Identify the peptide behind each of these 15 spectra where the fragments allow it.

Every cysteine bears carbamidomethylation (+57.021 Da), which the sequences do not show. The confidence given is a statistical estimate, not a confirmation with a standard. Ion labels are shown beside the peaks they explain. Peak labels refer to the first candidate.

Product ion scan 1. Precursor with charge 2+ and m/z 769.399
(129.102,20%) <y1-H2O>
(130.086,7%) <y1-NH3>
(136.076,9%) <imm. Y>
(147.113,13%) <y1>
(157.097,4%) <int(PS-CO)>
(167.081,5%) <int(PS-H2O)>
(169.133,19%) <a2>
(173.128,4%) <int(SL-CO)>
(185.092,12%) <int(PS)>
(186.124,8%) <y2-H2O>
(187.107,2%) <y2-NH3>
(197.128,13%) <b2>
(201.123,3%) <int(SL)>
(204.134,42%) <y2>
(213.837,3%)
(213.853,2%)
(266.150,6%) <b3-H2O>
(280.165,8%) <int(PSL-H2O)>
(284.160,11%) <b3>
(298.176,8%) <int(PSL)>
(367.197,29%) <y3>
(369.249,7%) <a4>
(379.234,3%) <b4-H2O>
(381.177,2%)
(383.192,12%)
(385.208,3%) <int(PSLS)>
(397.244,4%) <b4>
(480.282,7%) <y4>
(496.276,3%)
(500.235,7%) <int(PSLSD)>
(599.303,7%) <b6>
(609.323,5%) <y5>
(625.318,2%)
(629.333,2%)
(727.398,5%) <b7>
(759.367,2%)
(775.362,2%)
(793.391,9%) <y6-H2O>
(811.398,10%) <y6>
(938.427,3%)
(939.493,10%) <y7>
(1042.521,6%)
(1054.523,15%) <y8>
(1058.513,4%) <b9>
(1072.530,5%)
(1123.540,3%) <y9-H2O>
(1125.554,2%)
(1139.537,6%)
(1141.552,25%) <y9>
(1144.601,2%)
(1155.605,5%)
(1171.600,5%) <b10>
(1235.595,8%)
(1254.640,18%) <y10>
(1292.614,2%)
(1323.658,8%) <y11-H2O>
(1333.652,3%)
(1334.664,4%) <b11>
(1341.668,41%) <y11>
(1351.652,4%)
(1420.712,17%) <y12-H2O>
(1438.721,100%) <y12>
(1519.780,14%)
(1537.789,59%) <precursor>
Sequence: VPSLSDKW(ox)EIYGK (likely, 70%)

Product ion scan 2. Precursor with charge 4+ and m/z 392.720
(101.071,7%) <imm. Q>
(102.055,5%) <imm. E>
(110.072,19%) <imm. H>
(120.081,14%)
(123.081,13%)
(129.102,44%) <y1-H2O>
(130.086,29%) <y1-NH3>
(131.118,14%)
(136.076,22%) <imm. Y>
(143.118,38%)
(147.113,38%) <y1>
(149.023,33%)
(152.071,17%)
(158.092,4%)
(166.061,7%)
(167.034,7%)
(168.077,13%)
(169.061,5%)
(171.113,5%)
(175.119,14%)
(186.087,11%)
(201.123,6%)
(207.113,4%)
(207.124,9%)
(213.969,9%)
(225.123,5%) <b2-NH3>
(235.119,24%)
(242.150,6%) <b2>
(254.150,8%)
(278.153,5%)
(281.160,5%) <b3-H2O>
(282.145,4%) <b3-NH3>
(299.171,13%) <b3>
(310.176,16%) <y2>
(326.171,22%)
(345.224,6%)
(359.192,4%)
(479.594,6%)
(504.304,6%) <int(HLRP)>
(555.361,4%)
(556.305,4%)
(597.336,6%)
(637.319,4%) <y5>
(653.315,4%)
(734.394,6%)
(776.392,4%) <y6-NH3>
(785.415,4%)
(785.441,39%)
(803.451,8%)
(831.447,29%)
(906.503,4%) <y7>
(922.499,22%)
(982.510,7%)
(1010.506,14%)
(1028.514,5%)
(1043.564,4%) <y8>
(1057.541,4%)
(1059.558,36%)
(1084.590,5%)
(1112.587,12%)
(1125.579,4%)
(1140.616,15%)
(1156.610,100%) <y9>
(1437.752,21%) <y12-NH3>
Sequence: IQGIP(ox)HLRPTEYK (toss-up, 40%); else IQGIPH(ox)LRPTEYK (long shot, 25%); else IQGIPHLRP(ox)TEYK (long shot, 5%)
These differ only in where the modification sits.

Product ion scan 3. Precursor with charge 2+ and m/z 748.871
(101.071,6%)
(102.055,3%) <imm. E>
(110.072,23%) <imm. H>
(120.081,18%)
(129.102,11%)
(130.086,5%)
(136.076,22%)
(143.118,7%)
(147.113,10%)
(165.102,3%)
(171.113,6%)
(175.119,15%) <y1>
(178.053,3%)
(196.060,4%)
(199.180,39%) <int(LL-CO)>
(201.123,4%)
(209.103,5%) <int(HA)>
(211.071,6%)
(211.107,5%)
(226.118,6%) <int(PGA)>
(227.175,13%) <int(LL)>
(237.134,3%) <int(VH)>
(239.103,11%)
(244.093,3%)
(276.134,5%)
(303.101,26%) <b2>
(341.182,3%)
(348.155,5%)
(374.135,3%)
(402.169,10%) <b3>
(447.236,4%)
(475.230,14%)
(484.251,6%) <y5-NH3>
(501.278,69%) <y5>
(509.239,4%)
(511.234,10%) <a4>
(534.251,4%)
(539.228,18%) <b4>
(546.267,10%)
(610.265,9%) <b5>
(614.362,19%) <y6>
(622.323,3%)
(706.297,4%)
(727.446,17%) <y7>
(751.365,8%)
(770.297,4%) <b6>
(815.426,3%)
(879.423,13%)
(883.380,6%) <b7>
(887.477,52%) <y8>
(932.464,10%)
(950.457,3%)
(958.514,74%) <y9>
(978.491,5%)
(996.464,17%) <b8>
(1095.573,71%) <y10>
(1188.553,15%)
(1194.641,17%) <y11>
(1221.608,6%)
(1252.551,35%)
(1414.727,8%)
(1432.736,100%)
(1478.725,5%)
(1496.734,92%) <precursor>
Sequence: (ac)-EMVHACLLPGATR (likely, 70%)

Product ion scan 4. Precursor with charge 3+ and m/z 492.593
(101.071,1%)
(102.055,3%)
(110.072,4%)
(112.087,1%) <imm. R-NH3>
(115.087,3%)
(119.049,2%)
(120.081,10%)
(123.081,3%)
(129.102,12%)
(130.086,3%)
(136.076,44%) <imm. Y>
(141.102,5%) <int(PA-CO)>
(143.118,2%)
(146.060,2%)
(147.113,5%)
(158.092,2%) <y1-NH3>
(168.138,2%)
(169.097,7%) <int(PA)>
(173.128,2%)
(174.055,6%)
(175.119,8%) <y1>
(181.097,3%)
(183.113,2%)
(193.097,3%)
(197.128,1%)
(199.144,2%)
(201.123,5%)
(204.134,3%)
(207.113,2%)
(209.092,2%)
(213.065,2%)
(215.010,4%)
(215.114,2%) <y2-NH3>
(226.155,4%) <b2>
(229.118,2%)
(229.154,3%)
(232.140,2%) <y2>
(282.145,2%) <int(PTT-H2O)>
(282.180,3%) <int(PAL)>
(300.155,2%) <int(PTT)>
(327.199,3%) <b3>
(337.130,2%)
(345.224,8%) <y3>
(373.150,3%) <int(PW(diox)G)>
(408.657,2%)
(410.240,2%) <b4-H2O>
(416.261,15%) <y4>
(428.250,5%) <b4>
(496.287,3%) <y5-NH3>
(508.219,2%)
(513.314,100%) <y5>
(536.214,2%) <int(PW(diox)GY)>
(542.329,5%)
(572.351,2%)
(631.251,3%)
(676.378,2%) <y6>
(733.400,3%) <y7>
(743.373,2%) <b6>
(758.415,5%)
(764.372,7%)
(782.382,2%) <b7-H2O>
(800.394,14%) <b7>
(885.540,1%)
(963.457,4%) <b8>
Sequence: KPTTPW(diox)GYPALGR (very likely, 90%)
Calculated mass: 1474.7569 Da
Intensity explained: 66%

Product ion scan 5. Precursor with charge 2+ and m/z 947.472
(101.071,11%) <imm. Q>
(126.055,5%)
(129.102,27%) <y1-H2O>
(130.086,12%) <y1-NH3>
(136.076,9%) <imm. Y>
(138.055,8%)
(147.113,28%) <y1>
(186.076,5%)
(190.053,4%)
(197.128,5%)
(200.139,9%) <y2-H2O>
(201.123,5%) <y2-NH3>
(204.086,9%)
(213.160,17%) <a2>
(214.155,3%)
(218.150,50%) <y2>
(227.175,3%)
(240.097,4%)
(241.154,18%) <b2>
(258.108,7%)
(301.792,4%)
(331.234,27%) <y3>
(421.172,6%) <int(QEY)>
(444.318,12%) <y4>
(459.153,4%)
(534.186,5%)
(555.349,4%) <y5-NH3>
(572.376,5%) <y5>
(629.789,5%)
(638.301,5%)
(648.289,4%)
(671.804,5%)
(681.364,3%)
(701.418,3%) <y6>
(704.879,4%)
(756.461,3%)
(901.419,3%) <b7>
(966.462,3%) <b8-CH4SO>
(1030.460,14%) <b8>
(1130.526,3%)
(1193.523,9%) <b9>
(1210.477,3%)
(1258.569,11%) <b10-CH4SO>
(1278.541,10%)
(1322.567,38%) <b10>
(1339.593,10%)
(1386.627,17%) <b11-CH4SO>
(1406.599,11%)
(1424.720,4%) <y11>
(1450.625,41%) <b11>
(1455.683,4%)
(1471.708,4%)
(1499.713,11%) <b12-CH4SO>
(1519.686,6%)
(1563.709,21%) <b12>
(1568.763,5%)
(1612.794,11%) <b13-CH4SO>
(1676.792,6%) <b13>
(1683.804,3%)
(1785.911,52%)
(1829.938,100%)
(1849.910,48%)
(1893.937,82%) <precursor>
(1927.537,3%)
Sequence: (+26)-TLNDM(ox)RQEYEQLIAK (very likely, 90%)
Calculated mass: 1892.9302 Da
Intensity explained: 59%

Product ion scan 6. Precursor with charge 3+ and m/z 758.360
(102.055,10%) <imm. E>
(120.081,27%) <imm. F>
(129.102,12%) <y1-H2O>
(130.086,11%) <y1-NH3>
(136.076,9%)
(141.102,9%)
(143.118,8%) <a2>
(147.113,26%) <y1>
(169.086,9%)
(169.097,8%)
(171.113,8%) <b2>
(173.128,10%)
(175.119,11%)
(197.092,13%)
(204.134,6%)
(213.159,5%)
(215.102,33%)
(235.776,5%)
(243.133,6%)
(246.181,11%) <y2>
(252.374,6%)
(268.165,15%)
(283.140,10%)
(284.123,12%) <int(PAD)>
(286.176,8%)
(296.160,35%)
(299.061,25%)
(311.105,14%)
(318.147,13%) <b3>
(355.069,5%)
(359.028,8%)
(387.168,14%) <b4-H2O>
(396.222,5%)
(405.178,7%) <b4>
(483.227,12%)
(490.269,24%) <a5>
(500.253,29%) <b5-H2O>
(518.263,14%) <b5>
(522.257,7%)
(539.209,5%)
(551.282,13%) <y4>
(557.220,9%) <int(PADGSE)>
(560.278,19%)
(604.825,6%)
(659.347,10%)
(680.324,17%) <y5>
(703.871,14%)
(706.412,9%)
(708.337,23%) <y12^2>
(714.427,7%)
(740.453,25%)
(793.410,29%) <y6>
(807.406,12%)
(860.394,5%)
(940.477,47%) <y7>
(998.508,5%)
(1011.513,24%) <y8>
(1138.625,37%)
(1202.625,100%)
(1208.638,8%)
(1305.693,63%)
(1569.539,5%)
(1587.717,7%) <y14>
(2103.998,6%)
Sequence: GLM(ox)SLPADGSESTAFIEDW(kyn)VK (very likely, 90%)
Calculated mass: 2272.0569 Da
Intensity explained: 39%

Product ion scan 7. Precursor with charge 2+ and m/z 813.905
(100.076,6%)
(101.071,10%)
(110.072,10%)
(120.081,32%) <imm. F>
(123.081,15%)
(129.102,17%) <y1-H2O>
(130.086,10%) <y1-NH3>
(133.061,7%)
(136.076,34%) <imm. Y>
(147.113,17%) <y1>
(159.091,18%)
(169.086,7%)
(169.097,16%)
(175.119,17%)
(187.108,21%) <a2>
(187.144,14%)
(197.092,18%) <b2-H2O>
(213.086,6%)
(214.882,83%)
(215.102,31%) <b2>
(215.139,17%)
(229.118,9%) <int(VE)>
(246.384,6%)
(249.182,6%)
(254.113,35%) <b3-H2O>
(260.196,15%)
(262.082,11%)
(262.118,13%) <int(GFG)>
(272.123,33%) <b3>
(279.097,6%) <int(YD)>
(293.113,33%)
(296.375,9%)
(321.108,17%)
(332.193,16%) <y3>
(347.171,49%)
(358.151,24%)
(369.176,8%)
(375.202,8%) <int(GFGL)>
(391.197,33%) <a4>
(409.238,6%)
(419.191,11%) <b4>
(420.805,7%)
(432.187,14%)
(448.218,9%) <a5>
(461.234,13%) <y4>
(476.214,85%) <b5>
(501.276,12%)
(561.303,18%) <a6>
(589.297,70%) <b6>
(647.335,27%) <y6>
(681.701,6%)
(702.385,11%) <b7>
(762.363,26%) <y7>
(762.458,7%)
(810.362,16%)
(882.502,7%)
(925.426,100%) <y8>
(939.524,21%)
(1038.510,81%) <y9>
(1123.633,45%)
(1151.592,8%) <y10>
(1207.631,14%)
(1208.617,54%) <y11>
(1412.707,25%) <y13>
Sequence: (+26)-STGFGLIYDSVENAK (very likely, 85%)
Calculated mass: 1625.7937 Da
Intensity explained: 61%

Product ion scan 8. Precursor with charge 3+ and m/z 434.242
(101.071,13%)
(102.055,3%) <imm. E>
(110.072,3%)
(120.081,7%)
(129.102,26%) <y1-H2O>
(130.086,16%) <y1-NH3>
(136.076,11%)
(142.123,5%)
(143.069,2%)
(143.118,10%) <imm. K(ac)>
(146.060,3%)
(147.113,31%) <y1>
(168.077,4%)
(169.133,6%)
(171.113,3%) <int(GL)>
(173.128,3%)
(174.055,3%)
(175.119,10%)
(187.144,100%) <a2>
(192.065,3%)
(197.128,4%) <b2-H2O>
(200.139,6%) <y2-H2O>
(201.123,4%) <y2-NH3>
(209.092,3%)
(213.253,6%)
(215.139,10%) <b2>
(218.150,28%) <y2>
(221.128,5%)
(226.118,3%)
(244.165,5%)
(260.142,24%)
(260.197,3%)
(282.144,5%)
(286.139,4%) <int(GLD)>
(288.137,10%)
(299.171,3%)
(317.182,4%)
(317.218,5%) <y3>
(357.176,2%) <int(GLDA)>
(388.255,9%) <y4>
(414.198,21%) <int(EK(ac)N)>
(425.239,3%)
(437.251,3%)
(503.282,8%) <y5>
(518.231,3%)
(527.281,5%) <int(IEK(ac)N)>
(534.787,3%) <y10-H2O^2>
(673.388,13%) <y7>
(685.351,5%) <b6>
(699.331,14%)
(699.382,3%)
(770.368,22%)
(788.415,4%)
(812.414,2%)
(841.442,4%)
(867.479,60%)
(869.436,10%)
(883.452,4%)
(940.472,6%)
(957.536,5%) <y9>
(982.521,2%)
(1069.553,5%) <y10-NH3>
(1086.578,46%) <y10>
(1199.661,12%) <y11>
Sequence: TIEK(ac)NGLDAVAK (likely, 70%)

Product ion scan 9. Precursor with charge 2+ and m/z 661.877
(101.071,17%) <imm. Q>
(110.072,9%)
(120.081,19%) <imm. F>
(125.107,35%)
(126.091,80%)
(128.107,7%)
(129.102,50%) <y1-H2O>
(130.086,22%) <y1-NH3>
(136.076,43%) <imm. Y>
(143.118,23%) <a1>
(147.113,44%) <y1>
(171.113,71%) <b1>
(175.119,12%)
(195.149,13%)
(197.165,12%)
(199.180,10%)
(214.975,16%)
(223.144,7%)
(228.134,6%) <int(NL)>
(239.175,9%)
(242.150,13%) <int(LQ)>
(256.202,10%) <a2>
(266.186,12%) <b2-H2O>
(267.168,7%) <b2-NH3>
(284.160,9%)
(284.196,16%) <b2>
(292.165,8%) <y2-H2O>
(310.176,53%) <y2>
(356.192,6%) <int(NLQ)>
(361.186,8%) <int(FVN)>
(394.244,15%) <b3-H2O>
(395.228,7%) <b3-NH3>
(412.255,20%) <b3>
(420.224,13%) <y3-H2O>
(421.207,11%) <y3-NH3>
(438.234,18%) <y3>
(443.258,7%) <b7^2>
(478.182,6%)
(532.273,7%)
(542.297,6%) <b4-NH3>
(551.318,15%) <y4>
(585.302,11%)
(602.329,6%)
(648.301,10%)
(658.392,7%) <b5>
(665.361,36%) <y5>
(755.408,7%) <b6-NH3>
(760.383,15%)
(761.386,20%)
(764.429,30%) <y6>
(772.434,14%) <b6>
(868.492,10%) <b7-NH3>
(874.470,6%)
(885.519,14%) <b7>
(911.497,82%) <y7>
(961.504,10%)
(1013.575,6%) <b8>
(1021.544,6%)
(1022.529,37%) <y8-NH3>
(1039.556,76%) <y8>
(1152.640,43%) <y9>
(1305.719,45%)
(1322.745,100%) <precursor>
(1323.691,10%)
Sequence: (ac)-KLQFVNLQYK (very likely, 90%)
Calculated mass: 1321.7394 Da
Intensity explained: 73%

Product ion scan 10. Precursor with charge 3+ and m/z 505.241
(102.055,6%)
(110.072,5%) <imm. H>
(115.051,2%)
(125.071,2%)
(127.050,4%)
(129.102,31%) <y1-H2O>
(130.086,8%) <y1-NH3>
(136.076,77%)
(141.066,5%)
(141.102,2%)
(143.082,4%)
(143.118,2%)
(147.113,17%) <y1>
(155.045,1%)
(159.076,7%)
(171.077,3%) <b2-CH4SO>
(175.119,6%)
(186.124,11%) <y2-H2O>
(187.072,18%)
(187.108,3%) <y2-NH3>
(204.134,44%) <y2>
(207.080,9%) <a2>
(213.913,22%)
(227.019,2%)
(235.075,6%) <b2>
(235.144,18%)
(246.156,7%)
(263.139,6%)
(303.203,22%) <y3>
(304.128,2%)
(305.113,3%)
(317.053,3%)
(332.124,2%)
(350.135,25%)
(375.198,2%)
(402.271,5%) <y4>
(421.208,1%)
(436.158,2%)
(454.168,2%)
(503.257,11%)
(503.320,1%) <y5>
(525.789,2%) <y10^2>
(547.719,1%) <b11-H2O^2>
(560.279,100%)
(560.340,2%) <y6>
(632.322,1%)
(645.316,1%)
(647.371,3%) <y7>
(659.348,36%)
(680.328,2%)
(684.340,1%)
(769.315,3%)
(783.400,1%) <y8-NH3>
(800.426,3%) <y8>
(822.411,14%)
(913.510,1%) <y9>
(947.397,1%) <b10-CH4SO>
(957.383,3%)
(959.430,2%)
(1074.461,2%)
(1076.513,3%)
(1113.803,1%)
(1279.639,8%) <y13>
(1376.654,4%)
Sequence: M(ox)SGGDHIH(ox)SGTVVGK (very likely, 90%)
Calculated mass: 1512.6991 Da
Intensity explained: 31%

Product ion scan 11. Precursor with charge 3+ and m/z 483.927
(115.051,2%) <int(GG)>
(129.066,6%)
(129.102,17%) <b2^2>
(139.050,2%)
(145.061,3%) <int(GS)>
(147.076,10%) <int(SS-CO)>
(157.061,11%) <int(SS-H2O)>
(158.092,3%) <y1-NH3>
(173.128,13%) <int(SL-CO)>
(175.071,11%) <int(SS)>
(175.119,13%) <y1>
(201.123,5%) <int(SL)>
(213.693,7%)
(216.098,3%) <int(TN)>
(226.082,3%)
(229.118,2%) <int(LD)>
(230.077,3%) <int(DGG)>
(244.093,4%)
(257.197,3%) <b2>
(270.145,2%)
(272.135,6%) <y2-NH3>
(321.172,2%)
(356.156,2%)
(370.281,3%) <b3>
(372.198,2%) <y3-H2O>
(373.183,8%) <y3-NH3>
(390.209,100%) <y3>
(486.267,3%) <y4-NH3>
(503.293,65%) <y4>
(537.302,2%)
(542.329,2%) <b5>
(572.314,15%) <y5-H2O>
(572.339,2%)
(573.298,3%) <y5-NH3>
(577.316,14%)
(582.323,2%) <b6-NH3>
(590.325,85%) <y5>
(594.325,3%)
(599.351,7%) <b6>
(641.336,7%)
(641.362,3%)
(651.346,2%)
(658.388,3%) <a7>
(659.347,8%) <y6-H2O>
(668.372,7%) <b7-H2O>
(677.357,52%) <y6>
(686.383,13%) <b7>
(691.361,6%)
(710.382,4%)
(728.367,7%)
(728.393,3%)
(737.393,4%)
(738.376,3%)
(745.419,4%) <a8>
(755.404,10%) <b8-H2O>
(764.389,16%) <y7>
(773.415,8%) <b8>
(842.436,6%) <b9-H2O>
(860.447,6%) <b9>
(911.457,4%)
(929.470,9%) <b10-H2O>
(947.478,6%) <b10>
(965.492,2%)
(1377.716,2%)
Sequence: KKLDGGSSSSLTNR (likely, 75%)

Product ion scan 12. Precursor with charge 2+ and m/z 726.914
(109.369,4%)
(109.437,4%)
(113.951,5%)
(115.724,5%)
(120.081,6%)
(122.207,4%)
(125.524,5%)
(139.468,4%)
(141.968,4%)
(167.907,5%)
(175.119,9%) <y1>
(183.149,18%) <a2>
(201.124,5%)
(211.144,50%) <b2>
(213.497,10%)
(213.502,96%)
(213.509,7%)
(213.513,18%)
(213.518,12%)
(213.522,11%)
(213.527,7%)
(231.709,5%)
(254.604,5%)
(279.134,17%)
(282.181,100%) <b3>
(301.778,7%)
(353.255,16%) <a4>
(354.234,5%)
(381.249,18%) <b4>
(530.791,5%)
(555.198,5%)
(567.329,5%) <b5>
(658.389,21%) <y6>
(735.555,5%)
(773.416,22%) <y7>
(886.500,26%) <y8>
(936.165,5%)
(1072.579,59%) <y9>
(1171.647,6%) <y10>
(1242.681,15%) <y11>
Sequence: (+26)-IAAVWLDGAELLR (likely, 80%)

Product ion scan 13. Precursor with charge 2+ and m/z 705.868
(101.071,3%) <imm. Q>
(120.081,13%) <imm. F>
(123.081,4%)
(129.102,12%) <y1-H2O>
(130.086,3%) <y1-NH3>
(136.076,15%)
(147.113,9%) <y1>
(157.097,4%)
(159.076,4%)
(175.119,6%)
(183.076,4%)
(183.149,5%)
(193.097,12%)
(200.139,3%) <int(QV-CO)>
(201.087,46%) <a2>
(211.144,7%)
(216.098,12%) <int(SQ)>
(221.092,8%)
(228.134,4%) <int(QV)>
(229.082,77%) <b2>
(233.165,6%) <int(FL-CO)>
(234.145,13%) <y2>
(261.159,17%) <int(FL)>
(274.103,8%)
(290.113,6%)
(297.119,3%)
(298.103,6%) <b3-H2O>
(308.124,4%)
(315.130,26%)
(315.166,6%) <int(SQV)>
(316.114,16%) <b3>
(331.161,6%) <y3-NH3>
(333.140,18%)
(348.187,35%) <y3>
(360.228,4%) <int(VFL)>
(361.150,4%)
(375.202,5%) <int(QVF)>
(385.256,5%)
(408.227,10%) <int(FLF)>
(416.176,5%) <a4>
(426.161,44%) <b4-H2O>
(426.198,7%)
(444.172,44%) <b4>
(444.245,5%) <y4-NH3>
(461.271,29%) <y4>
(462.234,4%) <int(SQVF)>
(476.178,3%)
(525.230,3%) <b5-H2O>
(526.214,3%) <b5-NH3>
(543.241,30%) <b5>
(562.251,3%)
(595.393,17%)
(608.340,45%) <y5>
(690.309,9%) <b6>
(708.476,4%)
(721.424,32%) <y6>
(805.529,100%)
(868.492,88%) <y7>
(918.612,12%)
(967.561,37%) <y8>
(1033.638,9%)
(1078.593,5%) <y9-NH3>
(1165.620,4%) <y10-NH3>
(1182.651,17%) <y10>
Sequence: (+26)-SDSQVFLFLNSK (likely, 80%)

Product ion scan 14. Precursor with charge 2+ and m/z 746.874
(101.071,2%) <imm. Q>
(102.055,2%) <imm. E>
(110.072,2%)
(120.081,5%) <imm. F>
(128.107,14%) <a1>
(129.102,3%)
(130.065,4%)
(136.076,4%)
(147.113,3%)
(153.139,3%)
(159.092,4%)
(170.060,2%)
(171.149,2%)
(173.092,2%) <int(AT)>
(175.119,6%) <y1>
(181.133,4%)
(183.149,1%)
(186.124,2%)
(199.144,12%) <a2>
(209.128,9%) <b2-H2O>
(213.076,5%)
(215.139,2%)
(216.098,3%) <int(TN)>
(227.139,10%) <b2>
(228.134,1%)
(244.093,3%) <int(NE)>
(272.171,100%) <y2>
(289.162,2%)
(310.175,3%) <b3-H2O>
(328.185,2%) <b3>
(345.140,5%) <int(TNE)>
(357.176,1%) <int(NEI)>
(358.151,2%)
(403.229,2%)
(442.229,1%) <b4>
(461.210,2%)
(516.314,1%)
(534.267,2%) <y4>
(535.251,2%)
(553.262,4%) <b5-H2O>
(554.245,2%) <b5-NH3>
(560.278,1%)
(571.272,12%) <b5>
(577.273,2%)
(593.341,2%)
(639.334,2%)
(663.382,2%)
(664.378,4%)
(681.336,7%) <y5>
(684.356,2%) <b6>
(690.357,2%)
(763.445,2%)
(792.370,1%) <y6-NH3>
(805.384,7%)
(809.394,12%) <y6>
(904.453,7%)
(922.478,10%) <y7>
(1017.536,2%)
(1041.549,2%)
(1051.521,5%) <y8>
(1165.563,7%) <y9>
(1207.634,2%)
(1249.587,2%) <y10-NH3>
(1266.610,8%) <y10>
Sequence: (ac)-LATNEIQFFDPR (likely, 80%)

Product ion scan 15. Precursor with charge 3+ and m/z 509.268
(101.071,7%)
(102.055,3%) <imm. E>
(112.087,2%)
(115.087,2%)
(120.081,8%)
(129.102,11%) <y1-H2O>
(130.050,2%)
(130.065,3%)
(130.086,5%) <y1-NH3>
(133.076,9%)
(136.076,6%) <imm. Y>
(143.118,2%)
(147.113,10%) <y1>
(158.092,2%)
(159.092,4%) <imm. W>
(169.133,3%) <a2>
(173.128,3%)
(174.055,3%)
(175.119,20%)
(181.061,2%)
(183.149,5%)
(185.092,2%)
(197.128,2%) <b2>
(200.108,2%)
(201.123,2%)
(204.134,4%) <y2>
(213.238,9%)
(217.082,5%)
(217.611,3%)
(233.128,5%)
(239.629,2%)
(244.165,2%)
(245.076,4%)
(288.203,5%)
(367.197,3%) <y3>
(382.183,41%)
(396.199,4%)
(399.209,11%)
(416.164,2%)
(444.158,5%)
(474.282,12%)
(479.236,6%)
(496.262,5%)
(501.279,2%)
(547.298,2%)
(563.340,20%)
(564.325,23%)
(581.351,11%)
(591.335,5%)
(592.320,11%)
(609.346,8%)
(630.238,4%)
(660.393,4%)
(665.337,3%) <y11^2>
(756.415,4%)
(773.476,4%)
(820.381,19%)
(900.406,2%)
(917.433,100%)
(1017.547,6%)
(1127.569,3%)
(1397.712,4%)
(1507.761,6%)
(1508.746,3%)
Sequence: VPSLSDKW(kyn)EIYGK (long shot, 35%)

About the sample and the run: The sample originates from Nicotiana benthamiana. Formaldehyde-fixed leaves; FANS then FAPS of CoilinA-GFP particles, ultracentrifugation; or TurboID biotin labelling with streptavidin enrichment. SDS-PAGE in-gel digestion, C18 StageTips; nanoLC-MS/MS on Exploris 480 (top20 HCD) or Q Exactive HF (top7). Protease used: trypsin. Multiply charged fragments may be listed at their singly charged m/z, since the data were charge-deconvoluted.